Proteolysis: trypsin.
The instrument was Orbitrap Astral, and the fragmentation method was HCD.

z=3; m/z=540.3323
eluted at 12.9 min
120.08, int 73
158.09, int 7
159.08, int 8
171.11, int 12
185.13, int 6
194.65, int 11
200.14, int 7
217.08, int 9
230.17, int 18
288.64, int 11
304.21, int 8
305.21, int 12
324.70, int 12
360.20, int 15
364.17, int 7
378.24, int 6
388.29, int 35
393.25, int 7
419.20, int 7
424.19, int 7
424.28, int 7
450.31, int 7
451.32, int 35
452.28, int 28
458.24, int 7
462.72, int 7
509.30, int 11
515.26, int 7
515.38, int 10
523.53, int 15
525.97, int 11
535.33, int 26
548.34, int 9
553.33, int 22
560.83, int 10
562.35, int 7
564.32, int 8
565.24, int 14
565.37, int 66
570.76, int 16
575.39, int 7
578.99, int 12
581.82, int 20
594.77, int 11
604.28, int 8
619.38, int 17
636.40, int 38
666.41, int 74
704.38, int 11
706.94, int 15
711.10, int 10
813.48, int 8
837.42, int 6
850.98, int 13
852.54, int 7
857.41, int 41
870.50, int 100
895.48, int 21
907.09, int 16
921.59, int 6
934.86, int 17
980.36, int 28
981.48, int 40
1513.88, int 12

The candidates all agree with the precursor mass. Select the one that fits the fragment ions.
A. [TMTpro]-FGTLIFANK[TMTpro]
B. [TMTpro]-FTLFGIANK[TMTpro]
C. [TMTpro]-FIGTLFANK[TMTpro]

B, i.e. [TMTpro]-FTLFGIANK[TMTpro]. b and y ions that find a matching peak: 5 for A, 8 for B and 4 for C.

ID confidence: almost certain, 99%
Marked peaks:
- 870.50: b5+
- 666.41: b3+
- 120.08: Imm-F
- 565.37: y2+
- 636.40: y3+
- 451.32: y1+
- 452.28: b1+
- 535.33: b2-H2O+
- 553.33: b2+
- 619.38: y3-NH3+
- 305.21: cleaved tag
- 171.11: internal-GI
- 548.34: y2-NH3+
- 813.48: b4+
- 424.28: a1+
- 185.13: internal-IA